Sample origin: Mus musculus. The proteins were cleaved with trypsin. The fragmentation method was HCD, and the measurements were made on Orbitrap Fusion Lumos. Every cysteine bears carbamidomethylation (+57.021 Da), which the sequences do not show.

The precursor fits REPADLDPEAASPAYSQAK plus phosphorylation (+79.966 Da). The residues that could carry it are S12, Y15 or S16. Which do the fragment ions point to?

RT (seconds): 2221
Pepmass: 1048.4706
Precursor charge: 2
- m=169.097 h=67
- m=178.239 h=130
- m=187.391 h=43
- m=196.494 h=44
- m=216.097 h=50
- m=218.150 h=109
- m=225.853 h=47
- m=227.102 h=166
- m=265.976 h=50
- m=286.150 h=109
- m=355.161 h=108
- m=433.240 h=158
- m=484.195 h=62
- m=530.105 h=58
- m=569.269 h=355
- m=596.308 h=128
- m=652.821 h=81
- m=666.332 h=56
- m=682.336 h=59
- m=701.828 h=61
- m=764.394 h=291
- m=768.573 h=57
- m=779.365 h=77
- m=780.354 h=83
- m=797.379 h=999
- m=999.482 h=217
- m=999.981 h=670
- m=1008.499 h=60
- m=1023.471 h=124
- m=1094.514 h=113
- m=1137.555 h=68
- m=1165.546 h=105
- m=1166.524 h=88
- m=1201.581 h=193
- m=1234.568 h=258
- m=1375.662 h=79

Looking at y5 at 596.308 and y7 at 764.394, the match is with S12, not with Y15. Agreement with y4 at 433.240, y5 at 596.308 and y7 at 764.394 is found for S12 but not for S16. The site of modification is S12; the peptide is REPADLDPEAAS(ph)PAYSQAK.

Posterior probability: 0.99
Explained peaks: 169.097 [int PA], 216.097 [int SQ], 218.150 [y2], 227.102 [int EP], 286.150 [b2], 433.240 [y4], 569.269 [b5], 596.308 [y5], 701.828 [b14-H3PO4^2], 764.394 [y7], 779.365 [b7-H2O], 780.354 [b7-NH3], 797.379 [b7], 999.482 [precursor-H3PO4^2], 1023.471 [b9], 1094.514 [b10], 1137.555 [a11], 1165.546 [b11], 1201.581 [y12-H3PO4], 1234.568 [b12-H3PO4]